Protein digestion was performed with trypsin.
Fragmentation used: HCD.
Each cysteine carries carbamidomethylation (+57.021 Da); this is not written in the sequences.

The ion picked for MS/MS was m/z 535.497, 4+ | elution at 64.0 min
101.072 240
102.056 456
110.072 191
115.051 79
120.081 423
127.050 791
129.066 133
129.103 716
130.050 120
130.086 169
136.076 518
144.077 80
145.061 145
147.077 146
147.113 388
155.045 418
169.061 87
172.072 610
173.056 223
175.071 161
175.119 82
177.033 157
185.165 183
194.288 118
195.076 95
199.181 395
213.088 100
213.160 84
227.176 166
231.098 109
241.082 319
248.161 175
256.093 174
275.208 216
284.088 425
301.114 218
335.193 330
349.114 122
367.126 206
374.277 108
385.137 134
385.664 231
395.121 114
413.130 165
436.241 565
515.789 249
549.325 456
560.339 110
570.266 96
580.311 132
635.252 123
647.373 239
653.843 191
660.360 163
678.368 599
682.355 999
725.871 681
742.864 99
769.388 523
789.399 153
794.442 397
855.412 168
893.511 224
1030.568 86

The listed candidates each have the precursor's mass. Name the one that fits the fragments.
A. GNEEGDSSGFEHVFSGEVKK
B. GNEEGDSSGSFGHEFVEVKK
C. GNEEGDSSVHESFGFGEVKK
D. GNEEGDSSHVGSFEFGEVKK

A, which is GNEEGDSSGFEHVFSGEVKK. Matched b and y fragment ions: 17 for A, 10 for B, 10 for C and 10 for D.

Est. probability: 0.99
Peak identities: 682.355: y12^2, 127.050: internal SG-18, 129.103: y1-18, 725.871: y13^2, 172.072: b2, 769.388: y14^2, 102.056: immonium E, 284.088: b3-17, 120.081: immonium F, 155.045: b2-17, 794.442: y7, 147.113: y1, 515.789: y9^2, 647.373: y6, 893.511: y8, 173.056: internal GD, 301.114: b3, 275.208: y2, 110.072: immonium H, 653.843: y11^2, 130.086: y1-17, 855.412: y16^2, 413.130: b4-17, 175.071: internal SS, 147.077: internal SS-28, 145.061: internal SG, 580.311: y10^2, 560.339: y5, 374.277: y3, 1030.568: y9, 144.077: a2